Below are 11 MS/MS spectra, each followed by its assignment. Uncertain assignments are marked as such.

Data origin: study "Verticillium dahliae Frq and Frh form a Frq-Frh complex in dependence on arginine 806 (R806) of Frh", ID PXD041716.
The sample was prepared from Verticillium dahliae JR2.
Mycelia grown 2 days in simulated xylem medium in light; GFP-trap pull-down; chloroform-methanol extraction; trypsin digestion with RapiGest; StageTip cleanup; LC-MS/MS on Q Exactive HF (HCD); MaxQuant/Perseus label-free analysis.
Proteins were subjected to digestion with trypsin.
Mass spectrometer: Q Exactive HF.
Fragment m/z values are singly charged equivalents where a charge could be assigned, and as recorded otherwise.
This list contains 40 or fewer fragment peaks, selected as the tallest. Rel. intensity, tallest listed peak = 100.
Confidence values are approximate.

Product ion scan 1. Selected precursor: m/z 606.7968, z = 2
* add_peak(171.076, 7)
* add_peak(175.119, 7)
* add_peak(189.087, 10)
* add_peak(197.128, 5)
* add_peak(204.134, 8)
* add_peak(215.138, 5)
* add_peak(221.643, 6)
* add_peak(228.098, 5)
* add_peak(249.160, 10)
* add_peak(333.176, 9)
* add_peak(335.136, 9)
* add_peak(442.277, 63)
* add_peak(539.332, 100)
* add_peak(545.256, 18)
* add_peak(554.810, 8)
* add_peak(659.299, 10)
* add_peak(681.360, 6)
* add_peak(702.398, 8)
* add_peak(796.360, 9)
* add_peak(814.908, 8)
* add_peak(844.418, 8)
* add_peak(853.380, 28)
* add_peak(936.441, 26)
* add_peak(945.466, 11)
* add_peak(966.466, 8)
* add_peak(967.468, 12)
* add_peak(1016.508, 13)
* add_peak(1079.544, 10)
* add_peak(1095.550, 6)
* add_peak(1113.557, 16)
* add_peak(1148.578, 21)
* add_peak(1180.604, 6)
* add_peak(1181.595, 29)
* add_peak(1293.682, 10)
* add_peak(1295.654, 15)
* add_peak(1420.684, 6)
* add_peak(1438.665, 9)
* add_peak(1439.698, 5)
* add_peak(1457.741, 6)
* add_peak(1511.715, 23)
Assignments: y1+ = 175.119, a2+ = 249.160, y8+ = 936.441
Leading candidate: YLPDTDYAVR - 0.50
Measured neutral mass: 1211.579 Da

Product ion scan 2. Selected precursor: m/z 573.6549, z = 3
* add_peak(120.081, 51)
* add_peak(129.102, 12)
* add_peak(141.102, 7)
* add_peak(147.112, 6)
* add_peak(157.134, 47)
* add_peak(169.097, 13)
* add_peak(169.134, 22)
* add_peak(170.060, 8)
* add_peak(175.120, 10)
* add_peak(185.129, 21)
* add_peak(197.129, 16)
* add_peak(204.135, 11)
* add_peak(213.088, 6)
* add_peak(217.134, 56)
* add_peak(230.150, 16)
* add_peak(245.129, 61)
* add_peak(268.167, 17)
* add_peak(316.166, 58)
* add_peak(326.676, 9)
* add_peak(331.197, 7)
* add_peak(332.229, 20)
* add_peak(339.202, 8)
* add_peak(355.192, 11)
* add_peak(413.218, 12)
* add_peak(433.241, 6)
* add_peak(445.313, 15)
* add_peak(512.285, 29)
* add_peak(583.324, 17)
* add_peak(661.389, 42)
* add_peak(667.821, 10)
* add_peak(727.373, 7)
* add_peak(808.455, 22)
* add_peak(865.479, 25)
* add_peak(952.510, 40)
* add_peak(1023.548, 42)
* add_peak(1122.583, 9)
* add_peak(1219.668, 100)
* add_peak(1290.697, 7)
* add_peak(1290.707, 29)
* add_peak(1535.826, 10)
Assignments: imm. F = 120.081, y1-H2O+ = 129.102, internal-AP-CO = 141.102, y1+ = 147.112, a2+ = 157.134, internal-AP = 169.097, internal-PV-CO = 169.134, b2+ = 185.129, internal-PV = 197.129, internal-PF-CO = 217.134, internal-PF = 245.129, internal-APV = 268.167, internal-PFA = 316.166, y5++ = 331.197, y2+ = 332.229, internal-APVA = 339.202, internal-PFAP = 413.218, y7++ = 433.241, y3+ = 445.313, internal-PFAPV = 512.285, internal-PFAPVA = 583.324, y5+ = 661.389, y6+ = 808.455, y7+ = 865.479, y8+ = 952.510, y9+ = 1023.548, y11+ = 1219.668, y12+ = 1290.707
Leading candidate: ALPFAPVASGFSEIK[+57.0215]K - 0.70
Measured neutral mass: 1717.943 Da

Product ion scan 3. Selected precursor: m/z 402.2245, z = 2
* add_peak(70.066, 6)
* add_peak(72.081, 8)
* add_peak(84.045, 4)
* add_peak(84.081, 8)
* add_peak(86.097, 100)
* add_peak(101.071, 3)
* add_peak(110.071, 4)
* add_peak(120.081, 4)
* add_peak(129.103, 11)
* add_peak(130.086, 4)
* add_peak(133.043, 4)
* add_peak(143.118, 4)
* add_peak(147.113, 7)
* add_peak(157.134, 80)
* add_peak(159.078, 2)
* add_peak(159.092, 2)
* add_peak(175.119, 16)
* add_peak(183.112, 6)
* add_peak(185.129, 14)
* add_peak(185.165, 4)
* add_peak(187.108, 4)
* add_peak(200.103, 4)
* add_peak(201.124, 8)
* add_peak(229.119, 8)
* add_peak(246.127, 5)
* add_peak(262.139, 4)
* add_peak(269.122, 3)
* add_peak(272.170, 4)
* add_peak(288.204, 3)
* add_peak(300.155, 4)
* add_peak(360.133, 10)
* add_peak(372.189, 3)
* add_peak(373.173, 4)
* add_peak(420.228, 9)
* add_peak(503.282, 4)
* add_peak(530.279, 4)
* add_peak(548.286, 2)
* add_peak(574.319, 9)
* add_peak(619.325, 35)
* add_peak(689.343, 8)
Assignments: imm. Q-NH3 = 84.045, imm. K-NH3 = 84.081, imm. L/I = 86.097, imm. Q = 101.071, y1-H2O+ = 129.103, y1-NH3+ = 130.086, y1+ = 147.113, a2+ = 201.124, b2+ = 229.119, y2+ = 262.139, b3+ = 300.155, y3-H2O+ = 372.189, y3-NH3+ = 373.173, y4+ = 503.282, y5+ = 574.319, y6+ = 689.343
Leading candidate: LDALQDK with an M+1 precursor - 0.90
Elemental formula: C34H59N9O13 | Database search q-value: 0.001 | Taxon: Verticillium dahliae | Measured neutral mass: 802.434 Da (M+1 peak)

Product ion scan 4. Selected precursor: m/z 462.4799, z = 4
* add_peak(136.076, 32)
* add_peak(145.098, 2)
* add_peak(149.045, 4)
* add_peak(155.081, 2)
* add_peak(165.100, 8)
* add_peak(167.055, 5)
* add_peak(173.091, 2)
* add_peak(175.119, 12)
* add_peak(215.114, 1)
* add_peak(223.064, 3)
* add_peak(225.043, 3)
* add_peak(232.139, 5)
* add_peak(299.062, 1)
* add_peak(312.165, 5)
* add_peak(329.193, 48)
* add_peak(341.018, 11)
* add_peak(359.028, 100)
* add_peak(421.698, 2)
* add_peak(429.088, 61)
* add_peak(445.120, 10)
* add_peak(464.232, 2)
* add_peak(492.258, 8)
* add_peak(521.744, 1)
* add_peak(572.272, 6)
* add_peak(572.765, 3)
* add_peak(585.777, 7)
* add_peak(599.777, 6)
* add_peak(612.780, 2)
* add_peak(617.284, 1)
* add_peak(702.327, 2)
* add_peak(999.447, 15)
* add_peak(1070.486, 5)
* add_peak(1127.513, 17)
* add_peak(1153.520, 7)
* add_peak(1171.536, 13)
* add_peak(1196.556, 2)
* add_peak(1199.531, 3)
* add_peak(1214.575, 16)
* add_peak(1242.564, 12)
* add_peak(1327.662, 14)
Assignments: imm. Y = 136.076, a2+ = 145.098, b2-H2O+ = 155.081, y3++ = 165.100, b2+ = 173.091, y1+ = 175.119, y2-NH3+ = 215.114, y2+ = 232.139, y3-NH3+ = 312.165, y3+ = 329.193, y4+ = 492.258, b10+ = 999.447, b11+ = 1070.486, b12-H2O+ = 1153.520, b12+ = 1171.536, a13+ = 1214.575, b13+ = 1242.564
Leading candidate: ATGAVAVLYDATALYPGR with a calcium ion in place of two protons (+37.947 Da) (unlocalised) - 0.90
Taxon: Verticillium dahliae | Measured neutral mass: 1845.890 Da

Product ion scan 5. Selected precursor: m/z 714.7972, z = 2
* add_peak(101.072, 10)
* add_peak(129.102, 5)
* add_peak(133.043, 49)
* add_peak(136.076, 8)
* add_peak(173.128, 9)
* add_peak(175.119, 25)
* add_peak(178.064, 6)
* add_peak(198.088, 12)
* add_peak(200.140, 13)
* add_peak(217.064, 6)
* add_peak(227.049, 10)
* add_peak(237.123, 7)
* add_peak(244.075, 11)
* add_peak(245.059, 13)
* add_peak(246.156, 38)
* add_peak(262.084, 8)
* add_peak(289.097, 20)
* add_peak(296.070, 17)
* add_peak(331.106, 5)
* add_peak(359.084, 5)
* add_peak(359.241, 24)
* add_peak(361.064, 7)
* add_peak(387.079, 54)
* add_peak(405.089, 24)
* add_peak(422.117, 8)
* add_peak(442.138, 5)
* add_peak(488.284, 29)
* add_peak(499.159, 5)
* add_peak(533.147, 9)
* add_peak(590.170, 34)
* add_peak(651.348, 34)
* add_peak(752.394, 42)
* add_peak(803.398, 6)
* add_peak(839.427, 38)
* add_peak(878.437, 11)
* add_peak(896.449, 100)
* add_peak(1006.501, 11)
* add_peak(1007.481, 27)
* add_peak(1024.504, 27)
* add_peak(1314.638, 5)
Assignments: imm. Q = 101.072, imm. C(cam) = 133.043, imm. Y = 136.076, y1+ = 175.119, a2+ = 217.064, b2-H2O+ = 227.049, internal-TC[+57.0215]-H2O = 244.075, b2+ = 245.059, y2+ = 246.156, internal-TC[+57.0215] = 262.084, internal-C[+57.0215]Q = 289.097, y3+ = 359.241, b3-H2O+ = 387.079, b3+ = 405.089, y4+ = 488.284, b4+ = 533.147, b5+ = 590.170, y5+ = 651.348, y6+ = 752.394, y7+ = 839.427, y8-H2O+ = 878.437, y8+ = 896.449, y9-H2O+ = 1006.501, y9-NH3+ = 1007.481, y9+ = 1024.504
Leading candidate: C[+39.9949]TC[+57.0215]QGSTYEIAR - 0.75
Measured neutral mass: 1427.580 Da

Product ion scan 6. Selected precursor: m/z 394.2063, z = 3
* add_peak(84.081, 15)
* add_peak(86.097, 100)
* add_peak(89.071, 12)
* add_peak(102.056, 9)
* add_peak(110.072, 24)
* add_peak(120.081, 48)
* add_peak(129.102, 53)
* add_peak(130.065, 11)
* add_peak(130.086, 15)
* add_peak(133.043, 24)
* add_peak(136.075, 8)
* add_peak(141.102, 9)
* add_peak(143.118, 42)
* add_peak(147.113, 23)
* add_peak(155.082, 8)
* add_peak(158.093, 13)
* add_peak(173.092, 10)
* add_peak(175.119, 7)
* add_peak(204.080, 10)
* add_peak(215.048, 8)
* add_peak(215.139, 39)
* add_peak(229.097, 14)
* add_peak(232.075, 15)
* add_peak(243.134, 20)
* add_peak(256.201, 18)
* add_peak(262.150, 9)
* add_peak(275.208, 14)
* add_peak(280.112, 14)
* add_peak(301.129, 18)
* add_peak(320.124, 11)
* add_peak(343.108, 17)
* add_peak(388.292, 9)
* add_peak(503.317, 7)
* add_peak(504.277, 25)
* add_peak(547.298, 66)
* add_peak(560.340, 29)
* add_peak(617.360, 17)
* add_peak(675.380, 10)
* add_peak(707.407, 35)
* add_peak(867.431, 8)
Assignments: imm. K-NH3 = 84.081, imm. L/I = 86.097, imm. E = 102.056, imm. F = 120.081, y1-H2O+ = 129.102, y1-NH3+ = 130.086, imm. C(cam) = 133.043, y1+ = 147.113, internal-AC[+57.0215]-CO = 204.080, a2+ = 215.139, internal-AC[+57.0215] = 232.075, b2+ = 243.134, y2+ = 275.208, internal-FGD = 320.124, y3+ = 388.292, y4+ = 503.317, y5+ = 560.340, y6+ = 707.407, y7+ = 867.431
Leading candidate: LEAC[+57.0215]FGDLKK - 0.99
Elemental formula: C52H85N13O16S | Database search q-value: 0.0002 | Taxon: Verticillium dahliae | Measured neutral mass: 1179.597 Da | Cleavage: one end was not made by the enzyme

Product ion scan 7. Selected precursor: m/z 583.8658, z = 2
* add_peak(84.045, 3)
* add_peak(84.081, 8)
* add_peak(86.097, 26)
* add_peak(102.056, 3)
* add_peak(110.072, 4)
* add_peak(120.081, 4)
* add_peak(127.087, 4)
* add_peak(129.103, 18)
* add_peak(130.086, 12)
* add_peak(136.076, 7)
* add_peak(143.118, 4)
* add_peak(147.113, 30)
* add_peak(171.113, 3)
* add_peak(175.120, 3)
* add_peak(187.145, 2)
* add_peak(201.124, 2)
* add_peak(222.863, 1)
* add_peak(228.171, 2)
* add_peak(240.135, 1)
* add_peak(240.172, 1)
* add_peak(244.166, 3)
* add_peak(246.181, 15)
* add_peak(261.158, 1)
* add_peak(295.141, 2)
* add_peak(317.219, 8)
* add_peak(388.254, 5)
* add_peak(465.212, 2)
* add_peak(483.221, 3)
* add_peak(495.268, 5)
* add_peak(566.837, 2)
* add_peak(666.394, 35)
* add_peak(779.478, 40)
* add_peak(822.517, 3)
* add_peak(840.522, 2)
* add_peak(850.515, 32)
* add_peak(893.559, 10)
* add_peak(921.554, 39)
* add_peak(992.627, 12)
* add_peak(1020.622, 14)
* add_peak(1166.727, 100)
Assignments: imm. E-H2O = 84.045, imm. K-NH3 = 84.081, imm. L/I = 86.097, imm. E = 102.056, y1-H2O+ = 129.103, y1-NH3+ = 130.086, internal-AV-CO = 143.118, y1+ = 147.113, internal-AV = 171.113, y2-H2O+ = 228.171, y2+ = 246.181, y3+ = 317.219, y4+ = 388.254, b5+ = 666.394, b6+ = 779.478, y8-H2O+ = 822.517, y8+ = 840.522, b7+ = 850.515, a8+ = 893.559, b8+ = 921.554, a9+ = 992.627, b9+ = 1020.622, p+ = 1166.727
Leading candidate: [+57.0215]-RLPIEIAAVK - 0.70
Measured neutral mass: 1165.717 Da

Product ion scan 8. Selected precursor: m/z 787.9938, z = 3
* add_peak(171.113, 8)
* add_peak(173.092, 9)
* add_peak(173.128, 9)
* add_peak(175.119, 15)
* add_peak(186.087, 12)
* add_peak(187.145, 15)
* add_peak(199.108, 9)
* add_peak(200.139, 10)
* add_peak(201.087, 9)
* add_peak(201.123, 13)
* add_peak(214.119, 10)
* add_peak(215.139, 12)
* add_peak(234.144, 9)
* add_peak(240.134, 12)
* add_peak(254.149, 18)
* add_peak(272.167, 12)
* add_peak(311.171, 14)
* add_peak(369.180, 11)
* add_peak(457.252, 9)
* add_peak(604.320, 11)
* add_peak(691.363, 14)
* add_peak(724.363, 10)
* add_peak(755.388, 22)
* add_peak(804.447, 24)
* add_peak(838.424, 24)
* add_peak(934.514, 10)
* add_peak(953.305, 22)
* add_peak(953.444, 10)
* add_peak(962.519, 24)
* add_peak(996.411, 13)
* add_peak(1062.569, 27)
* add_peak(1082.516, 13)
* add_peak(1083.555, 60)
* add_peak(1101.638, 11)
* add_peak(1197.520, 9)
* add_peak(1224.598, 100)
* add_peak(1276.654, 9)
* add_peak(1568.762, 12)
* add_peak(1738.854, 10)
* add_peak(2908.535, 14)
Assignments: y1+ = 175.119, b2+ = 186.087, y4+ = 457.252, y5+ = 604.320, y7+ = 838.424, b9+ = 953.305, y8+ = 953.444, y10+ = 1197.520
Leading candidate: ANWGNAGDEIVDEDFSFANPR + a calcium ion in place of two protons (+37.947 Da) (site open) - 0.90
Taxon: Verticillium dahliae | Measured neutral mass: 2360.960 Da

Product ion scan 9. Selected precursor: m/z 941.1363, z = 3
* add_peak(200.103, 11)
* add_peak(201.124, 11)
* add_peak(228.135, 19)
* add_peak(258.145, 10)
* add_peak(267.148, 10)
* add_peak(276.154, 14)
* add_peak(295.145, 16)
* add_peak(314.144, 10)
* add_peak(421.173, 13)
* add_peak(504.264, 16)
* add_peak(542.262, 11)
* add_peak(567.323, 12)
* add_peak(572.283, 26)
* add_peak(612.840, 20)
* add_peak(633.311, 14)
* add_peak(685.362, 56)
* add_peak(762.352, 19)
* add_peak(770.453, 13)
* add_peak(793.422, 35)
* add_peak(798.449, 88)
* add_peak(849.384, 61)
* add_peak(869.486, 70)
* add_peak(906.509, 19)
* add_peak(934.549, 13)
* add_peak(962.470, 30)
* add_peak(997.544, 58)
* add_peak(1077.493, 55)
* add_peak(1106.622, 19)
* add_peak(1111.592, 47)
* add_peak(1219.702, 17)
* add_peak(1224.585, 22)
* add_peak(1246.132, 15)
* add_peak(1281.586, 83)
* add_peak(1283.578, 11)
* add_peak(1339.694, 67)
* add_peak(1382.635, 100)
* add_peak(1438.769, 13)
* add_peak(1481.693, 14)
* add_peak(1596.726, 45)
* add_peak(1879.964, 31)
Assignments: internal-AQ = 200.103, internal-VT = 201.124, internal-NL = 228.135, y2-H2O+ = 258.145, y2+ = 276.154, internal-AQN = 314.144, internal-TGFD = 421.173, y4+ = 504.264, b5+ = 572.283, b11++ = 612.840, y5+ = 633.311, b6+ = 685.362, y6+ = 762.352, a7+ = 770.453, b7+ = 798.449, y7+ = 849.384, b8+ = 869.486, y8+ = 962.470, b9+ = 997.544, y9+ = 1077.493, b10+ = 1111.592, y11+ = 1281.586, b12+ = 1339.694, y12+ = 1382.635, b13+ = 1438.769, y13+ = 1481.693, y14+ = 1596.726
Leading candidate: TNRAEILAQNLDVTGFDISEEDIEK with an M+1 precursor - 0.99
Elemental formula: C120H194N32O46 | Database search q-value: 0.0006 | Taxon: Verticillium dahliae | Measured neutral mass: 2820.387 Da (M+1 peak)

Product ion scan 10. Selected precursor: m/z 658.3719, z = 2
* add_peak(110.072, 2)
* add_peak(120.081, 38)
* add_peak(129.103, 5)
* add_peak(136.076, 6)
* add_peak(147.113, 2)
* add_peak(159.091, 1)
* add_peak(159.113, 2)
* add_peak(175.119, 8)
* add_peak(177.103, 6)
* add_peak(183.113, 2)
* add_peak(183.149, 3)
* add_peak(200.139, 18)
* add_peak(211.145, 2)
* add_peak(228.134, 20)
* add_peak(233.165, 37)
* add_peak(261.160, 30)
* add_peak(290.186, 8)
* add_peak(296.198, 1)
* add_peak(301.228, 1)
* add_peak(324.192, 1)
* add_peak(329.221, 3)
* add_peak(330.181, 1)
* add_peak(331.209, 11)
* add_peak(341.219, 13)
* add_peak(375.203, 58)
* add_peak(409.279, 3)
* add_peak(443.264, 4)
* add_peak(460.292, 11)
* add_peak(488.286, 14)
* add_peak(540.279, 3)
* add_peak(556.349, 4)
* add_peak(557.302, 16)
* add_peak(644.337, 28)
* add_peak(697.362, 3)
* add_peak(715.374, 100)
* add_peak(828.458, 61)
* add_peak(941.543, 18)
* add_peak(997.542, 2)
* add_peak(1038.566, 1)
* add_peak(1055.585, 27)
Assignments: imm. F = 120.081, y1+ = 175.119, internal-LN-CO = 200.139, internal-LN = 228.134, a2+ = 233.165, b2+ = 261.160, y3+ = 331.209, internal-LNL = 341.219, b3+ = 375.203, a4+ = 460.292, b4+ = 488.286, y5-NH3+ = 540.279, y5+ = 557.302, y6+ = 644.337, y7-H2O+ = 697.362, y7+ = 715.374, y8+ = 828.458, y9+ = 941.543, y10-NH3+ = 1038.566, y10+ = 1055.585
Leading candidate: FLNLIASPEGVR - 0.99
Elemental formula: C60H98N16O17 | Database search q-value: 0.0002 | Measured neutral mass: 1314.729 Da | Cleavage: one end was not made by the enzyme

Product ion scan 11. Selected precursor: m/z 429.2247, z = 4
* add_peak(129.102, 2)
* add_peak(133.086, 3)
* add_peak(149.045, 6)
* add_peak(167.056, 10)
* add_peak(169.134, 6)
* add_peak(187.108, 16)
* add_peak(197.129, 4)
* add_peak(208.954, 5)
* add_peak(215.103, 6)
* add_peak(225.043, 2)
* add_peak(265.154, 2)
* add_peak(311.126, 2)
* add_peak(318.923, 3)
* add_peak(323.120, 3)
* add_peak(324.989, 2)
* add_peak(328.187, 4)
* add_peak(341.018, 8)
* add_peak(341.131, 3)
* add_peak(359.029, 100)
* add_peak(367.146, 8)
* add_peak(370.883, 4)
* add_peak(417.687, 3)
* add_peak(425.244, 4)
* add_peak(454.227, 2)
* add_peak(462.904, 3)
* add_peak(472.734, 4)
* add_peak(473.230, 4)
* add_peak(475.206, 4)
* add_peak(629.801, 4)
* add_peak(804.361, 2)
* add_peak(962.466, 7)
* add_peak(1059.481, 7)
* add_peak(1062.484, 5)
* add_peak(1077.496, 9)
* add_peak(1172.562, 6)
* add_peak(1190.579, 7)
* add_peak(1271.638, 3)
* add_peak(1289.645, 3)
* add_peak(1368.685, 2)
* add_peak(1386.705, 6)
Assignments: y1-H2O+ = 129.102, a2+ = 187.108, b2+ = 215.103, b3+ = 328.187, b4+ = 425.244, y4+ = 454.227, y9-H2O+ = 1059.481, y9+ = 1077.496, y10-H2O+ = 1172.562, y10+ = 1190.579, y11-H2O+ = 1271.638, y11+ = 1289.645, y12-H2O+ = 1368.685, y12+ = 1386.705
Leading candidate: DVIPVIDLLPFGYSK plus a calcium ion in place of two protons (+37.947 Da), site not determined - 0.40
Measured neutral mass: 1712.870 Da